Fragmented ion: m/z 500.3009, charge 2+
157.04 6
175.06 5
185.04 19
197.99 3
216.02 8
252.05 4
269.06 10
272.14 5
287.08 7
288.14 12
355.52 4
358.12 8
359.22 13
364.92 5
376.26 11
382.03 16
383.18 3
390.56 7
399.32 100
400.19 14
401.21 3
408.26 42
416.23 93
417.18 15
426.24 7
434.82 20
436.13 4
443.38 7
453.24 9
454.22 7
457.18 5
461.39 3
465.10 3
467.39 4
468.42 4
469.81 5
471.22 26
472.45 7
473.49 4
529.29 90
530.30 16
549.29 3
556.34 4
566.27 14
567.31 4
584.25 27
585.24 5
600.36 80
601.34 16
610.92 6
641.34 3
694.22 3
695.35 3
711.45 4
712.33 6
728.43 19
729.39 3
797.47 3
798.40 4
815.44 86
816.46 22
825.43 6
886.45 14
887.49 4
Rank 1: IASQALGALR (very high, 99%)
Modified residues: none; Elemental formula: C43H78N14O13; Monoisotopic mass: 998.5873 Da; Precursor error: -0.0 ppm; Intensity explained: 72%; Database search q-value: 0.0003; Protein: Aspartate--tRNA ligase (aspS, Q601R4); Residues: 383-392; Protein's organism: Mesomycoplasma hyopneumoniae
Peak identities: 175.06 -> y1, 185.04 -> b2, 272.14 -> b3, 288.14 -> y2, 359.22 -> y3, 400.19 -> b4, 401.21 -> b4 iso1, 408.26 -> y8++, 416.23 -> y4, 417.18 -> y4 iso1, 434.82 -> y9-H2O++, 453.24 -> b5-H2O, 471.22 -> b5, 529.29 -> y5, 530.30 -> y5 iso1, 556.34 -> a6, 566.27 -> b6-H2O, 584.25 -> b6, 585.24 -> b6 iso1, 600.36 -> y6, 601.34 -> y6 iso1, 641.34 -> b7, 711.45 -> y7-NH3, 712.33 -> b8, 728.43 -> y7, 729.39 -> y7 iso1, 798.40 -> y8-NH3, 815.44 -> y8, 816.46 -> y8 iso1, 825.43 -> b9, 886.45 -> y9, 887.49 -> y9 iso1

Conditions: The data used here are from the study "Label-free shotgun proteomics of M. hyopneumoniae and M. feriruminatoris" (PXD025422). Organisms in this study: Mesomycoplasma hyopneumoniae 232 and Mycoplasma feriruminatoris. Conditions of this sample: strain: 232; material: cells; medium: Hayflick medium without glucose with 0.5% sodium pyruvate; time: 48 h growth. The peptides result from digestion with trypsin. MS instrument: LTQ Orbitrap Velos | fragmentation: CID. Fragments were measured at unit resolution, so match them within 0.5 m/z.